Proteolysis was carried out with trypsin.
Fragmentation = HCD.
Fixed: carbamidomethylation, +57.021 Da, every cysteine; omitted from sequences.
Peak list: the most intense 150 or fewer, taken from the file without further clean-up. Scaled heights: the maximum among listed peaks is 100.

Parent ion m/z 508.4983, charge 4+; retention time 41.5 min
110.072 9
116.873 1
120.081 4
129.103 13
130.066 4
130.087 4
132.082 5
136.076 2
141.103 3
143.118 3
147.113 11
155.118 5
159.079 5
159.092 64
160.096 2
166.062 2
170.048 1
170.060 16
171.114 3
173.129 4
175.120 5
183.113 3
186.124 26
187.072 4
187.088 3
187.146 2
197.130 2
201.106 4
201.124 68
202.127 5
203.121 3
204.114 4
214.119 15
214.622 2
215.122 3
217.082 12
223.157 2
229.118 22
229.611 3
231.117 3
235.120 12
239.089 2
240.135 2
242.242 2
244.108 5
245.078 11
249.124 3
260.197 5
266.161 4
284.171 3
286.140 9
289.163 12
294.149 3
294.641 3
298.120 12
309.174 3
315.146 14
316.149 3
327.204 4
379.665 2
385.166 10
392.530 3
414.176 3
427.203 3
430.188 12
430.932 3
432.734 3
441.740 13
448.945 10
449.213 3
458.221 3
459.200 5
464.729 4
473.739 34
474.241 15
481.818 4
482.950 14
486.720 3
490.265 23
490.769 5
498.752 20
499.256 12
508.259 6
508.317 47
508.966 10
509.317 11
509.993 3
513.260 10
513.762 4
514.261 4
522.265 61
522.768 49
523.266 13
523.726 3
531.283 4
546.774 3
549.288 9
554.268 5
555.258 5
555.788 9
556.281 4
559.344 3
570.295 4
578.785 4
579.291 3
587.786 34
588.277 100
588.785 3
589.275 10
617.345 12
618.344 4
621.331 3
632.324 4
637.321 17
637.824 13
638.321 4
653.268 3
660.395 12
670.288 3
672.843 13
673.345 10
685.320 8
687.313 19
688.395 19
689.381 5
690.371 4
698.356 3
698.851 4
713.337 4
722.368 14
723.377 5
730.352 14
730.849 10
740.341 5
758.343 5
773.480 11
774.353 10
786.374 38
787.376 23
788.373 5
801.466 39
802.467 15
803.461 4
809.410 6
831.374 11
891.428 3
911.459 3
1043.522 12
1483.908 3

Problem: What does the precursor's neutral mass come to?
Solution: 2029.964 Da, obtained as 4 × (m/z − 1.00728).

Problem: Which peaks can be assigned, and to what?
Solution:
y1	147.113
y2	284.171
y4	549.288
y6	809.410
y7++	473.739
y8	1043.522
y8++	522.265
y9++	587.786
y10++	637.321
y11++	672.843
y12++	730.352
b2	315.146
b4	459.200
b6	687.313
b7	758.343
y1-H2O	129.103
y1-NH3	130.087
y2-H2O	266.161
y4-H2O	531.283
y5-CH4SO	632.324
y7-CH4SO++	441.740
y8-CH4SO++	490.265
y9-CH4SO++	555.788
y12-CH4SO++	698.356
b2-NH3	298.120
b5-H2O	554.268
b5-NH3	555.258
b6-NH3	670.288
b7-H2O	740.341
int DAV	286.140
int SLD	316.149
imm H	110.072
imm W	159.092
imm W isotope	160.096
y7++ isotope	474.241
y8-CH4SO++ isotope	490.769
y8++ isotope	522.768
y8++ 2nd isotope	523.266
y10++ isotope	637.824
y10++ 2nd isotope	638.321
y11++ isotope	673.345
y12++ isotope	730.849

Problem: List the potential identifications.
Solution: WQGSLDAVMPHLM[Oxidation]HQHK 99%

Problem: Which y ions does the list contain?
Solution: y1, y2, y4, y6, y7, y8, y9, y10, y11 and y12.

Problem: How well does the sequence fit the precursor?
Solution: A theoretical m/z of 508.4976 puts the error at +1.3 ppm.

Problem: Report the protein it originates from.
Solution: E3 ubiquitin-protein ligase SIAH1 (SIAH1, Q8IUQ4), residues 137 to 153.